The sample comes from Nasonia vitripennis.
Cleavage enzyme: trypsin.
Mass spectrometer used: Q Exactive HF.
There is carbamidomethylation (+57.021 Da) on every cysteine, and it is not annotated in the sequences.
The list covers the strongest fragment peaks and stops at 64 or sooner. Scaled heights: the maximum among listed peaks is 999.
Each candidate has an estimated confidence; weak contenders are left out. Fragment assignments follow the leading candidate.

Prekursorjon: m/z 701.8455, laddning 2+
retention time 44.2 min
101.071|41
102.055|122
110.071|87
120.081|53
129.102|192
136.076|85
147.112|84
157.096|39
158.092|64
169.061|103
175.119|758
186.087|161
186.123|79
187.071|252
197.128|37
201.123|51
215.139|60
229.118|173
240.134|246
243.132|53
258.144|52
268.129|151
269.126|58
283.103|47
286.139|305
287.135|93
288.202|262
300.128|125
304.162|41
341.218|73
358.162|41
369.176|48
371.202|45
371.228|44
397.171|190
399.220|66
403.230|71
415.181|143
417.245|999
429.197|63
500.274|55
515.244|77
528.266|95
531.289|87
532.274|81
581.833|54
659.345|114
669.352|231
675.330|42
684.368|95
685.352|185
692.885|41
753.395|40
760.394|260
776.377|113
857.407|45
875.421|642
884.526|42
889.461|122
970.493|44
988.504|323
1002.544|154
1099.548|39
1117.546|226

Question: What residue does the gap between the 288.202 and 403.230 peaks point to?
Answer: Between the peaks lies a gap of 115.028, matching aspartate (D), for which the residue mass is 115.027.

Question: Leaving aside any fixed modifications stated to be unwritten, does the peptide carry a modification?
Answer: None.

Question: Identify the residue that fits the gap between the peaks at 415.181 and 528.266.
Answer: That is a gap of 113.085, so it matches leucine or isoleucine (L/I) (residue mass 113.084).

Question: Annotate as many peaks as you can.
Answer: y1 +R (175.119) | y2 +L (288.202) | y3 +D (403.230) | y4 +Q (531.289) | y5 +Q (659.345) | y6 +T (760.394) | y7 +D (875.421) | y8 +I (988.504) | y9 +E (1117.546) | b2 +EG (187.071) | b3 +V (286.139) | b4 +E (415.181) | b5 +I (528.266) | y1-NH3 (158.092) | y7-H2O (857.407) | y8-H2O (970.493) | b2-H2O (169.061) | b3-H2O (268.129) | b4-H2O (397.171) | a1 (102.055) | a3 (258.144) | a5 (500.274) | internal GV-CO (129.102) | internal GV (157.096) | internal VE-CO (201.123) | internal EI-CO (215.139) | internal VE (229.118) | internal EI (243.132) | internal EID (358.162) | internal GVEI (399.220) | imm. Q (101.071)

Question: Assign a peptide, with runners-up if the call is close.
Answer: EGVEIDTQQDLR - almost certain, 99%

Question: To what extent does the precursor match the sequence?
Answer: Theoretical m/z = 701.8441, thus error = +2.0 ppm.

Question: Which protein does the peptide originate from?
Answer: Protein turtle (100119544, A0A7M7G8B8), residues 192 to 203.

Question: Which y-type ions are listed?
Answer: y1, y2, y3, y4, y5, y6, y7, y8 and y9.